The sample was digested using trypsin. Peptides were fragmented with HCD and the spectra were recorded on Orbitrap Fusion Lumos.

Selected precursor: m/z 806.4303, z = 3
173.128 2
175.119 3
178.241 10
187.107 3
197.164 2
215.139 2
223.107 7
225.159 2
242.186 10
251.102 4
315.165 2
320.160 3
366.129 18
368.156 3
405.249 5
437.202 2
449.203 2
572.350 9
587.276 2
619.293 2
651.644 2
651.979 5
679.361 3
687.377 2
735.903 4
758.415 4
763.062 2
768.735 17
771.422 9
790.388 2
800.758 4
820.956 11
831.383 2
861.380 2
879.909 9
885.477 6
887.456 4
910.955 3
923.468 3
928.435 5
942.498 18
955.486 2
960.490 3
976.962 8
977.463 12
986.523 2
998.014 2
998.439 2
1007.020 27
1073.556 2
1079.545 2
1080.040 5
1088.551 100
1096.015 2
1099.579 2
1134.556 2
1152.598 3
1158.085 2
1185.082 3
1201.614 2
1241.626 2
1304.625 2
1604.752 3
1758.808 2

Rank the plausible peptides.
LKYENEVALRQSVEADINGLR
Est. probability: 0.99
Could also be: none

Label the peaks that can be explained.
- 175.12: y1+
- 187.11: int(SV)
- 225.16: b2-NH3+
- 242.19: b2+
- 315.17: int(QSV)
- 405.25: b3+
- 572.35: y5+
- 679.36: y12++
- 687.38: y6+
- 735.90: y13++
- 758.42: y7+
- 768.74: y20+++
- 771.42: y14++
- 800.76: p-NH3+++
- 820.96: y15++
- 885.48: y16++
- 887.46: y8+
- 923.47: b16++
- 942.50: y17++
- 986.52: y9+
- 998.01: y18-H2O++
- 1007.02: y18++
- 1073.56: y10+
- 1079.55: y19-H2O++
- 1080.04: y19-NH3++
- 1088.55: y19++
- 1152.60: y20++
- 1201.61: y11+
Probably mixed in: SYDVPPPPMEPDHPFYSNISK, 3+, precursor 806.38. Ions: b2+ 251.10, b3+ 366.13, y8+ 955.49, y11+ 1304.63, y15+ 1758.81